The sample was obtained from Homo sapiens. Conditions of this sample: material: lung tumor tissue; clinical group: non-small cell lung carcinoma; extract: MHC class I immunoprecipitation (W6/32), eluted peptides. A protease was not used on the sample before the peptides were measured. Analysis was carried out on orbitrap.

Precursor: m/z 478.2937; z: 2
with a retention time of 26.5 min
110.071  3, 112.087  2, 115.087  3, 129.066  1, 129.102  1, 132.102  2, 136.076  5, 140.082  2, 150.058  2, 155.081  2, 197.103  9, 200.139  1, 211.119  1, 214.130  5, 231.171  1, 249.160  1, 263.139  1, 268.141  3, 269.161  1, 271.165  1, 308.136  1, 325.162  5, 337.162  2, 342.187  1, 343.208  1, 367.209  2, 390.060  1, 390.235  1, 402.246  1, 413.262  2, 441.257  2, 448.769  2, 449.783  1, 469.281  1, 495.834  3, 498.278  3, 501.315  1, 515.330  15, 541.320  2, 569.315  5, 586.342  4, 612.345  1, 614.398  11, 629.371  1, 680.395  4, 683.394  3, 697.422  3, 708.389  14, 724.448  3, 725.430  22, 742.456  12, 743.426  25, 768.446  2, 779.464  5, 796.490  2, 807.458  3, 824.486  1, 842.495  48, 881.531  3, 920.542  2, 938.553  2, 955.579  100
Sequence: GRQVGARVL (very high, 99%)
Modified residues: none; Elemental formula: C40H74N16O11; Calculated mass: 954.5723 Da; Intensity explained: 54%; Bonds covered: 8 of 8; Protein's organism: Homo sapiens; Neutral mass: 954.573 Da; Order taken from the database: none
Ions assigned:
  132.102 y1
  231.171 y2
  515.330 y5
  614.398 y6
  742.456 y7
  449.783 y8++
  214.130 b2
  342.187 b3
  441.257 b4
  498.278 b5
  569.315 b6
  824.486 b8
  881.531 y8-NH3
  197.103 b2-NH3
  325.162 b3-NH3
  708.389 b7-NH3
  807.458 b8-NH3
  413.262 a4
  541.320 a6
  796.490 a8
  955.579 prec
  112.087 imm. R-NH3